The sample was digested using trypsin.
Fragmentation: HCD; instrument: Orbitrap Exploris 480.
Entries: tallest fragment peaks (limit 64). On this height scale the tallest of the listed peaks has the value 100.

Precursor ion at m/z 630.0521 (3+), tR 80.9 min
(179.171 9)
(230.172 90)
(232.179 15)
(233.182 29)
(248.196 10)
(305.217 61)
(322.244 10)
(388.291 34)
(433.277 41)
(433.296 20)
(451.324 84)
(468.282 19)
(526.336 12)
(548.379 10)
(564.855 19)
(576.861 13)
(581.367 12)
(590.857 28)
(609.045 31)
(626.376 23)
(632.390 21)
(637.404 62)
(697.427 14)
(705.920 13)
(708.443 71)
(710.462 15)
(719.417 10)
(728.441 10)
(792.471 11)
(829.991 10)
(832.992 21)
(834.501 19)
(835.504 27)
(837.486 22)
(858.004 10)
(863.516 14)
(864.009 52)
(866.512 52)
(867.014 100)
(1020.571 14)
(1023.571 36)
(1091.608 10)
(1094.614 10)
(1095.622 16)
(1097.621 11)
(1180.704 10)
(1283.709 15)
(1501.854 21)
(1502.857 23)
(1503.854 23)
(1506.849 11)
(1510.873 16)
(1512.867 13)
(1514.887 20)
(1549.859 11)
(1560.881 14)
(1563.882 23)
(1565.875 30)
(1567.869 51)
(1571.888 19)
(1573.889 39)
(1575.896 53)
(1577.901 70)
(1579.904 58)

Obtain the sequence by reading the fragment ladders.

With m/z 630.0521 and charge 3+, the precursor has a neutral mass of 1887.134 Da.

The y ions, taken from the C-terminus, build up from water plus a proton (19.018):
y1 451.324: +432.306 = K(+304.21)
y2 637.404: +186.080 = W
y3 708.443: +71.039 = A
y4 837.486: +129.043 = E
y5 1023.571: +186.085 = W
Whole peptide (MH+) minus the last y ion: 864.57 = a gap that fits K(+304.21) + Q, after taking off the terminal +304.21 (order open)

b-ion series, N-terminus onward, starting at 1.007 (a proton):
b1 433.277: +432.270 = Q with the terminal +304.21
b ion 1180.704: +747.427 = an unread stretch
(MH+ - H2O) less the final b ion: 689.43 = an unread stretch

The complement of y 1023.571 lies 432.30 from b 433.277: K(+304.21)

Peptide matched to the spectrum: [TMTpro]-QK[TMTpro]WEAWK[TMTpro], computed mass 1887.119 Da.

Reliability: 99%
Fragment ions: y1 at 451.324; y2 at 637.404; y3 at 708.443; y4 at 837.486; y5 at 1023.571; y6 2+ at 728.441; b1 at 433.277; b2 2+ at 433.296; b3 2+ at 526.336; b4 at 1180.704; b4 2+ at 590.857; b5 2+ at 626.376; b6 2+ at 719.417; cleaved tag at 305.217